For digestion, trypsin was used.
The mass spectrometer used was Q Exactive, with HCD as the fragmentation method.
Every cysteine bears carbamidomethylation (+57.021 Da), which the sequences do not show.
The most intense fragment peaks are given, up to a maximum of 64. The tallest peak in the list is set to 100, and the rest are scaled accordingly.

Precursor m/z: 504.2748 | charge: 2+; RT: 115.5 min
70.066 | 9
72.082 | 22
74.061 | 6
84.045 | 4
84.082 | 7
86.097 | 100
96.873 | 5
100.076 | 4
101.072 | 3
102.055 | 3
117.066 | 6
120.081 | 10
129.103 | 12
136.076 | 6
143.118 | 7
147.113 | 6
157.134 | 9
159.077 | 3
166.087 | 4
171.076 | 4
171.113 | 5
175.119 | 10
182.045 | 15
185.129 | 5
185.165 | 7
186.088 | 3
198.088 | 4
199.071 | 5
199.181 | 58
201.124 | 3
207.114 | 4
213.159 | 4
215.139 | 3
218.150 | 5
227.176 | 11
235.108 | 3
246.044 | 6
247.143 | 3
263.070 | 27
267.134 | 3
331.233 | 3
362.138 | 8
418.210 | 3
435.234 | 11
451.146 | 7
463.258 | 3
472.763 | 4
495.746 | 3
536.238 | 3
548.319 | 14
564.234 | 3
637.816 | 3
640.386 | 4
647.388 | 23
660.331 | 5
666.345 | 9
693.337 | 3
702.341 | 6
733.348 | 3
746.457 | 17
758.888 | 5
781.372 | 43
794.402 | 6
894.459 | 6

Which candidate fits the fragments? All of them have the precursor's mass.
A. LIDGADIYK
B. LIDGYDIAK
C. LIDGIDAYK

It is B, LIDGYDIAK. b and y ions that find a matching peak: 5 for A, 7 for B and 5 for C.

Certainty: high
Peak annotations:
mz,ion
86.097,imm L/I
199.181,a2
781.372,y7
129.103,y1-H2O
227.176,b2
666.345,y6
157.134,int(IA-CO)
84.082,imm K-NH3
451.146,int(DGYD)
147.113,y1
136.076,imm Y
894.459,y8
218.150,y2
185.129,int(IA)
331.233,y3
201.124,y2-NH3